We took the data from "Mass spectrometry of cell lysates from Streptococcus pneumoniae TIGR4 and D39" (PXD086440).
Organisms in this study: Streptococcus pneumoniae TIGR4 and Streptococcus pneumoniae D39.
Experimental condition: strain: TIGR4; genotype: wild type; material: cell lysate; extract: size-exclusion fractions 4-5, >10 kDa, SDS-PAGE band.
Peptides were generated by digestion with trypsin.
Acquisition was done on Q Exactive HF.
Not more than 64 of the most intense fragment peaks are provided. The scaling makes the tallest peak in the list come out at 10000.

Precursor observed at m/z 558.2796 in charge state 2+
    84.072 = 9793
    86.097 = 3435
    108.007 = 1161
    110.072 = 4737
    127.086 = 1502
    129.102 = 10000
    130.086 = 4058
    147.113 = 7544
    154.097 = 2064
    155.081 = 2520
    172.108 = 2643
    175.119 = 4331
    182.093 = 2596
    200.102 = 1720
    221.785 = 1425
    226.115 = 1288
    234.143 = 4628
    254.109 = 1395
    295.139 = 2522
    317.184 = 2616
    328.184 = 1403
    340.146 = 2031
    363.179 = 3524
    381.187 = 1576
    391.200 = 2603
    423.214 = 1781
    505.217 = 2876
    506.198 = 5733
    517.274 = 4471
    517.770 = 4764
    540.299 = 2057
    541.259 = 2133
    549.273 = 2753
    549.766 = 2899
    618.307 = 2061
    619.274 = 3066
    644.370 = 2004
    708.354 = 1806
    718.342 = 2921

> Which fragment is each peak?
y1 at 147.113, y2 at 234.143, y3 at 381.187, y6 at 708.354, y7++ at 423.214, b2 at 200.102, y1-H2O at 129.102, y1-NH3 at 130.086, y3-CH4SO at 317.184, b2-H2O at 182.093, b3-NH3 at 254.109, b5-H2O at 505.217, b5-NH3 at 506.198, b6-H2O at 618.307, b6-NH3 at 619.274, b7-NH3 at 718.342, a2 at 172.108, precursor-H2O++ at 549.273, precursor-NH3++ at 549.766, int. DIV at 328.184, L/I immonium at 86.097, H immonium at 110.072

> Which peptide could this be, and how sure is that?
1) QAAHDIVM(+15.99)SK (confidence 99%)

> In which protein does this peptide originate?
Aldehyde-alcohol dehydrogenase (adhE, A0A0H2ZM56, Streptococcus pneumoniae), residues 240 to 249.

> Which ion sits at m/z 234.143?
m/z 234.143 is identified as y2, representing the last 2 residues (SK), charge 1+.

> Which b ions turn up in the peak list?
b2.

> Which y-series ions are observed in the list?
y1, y2, y3, y6 and y7.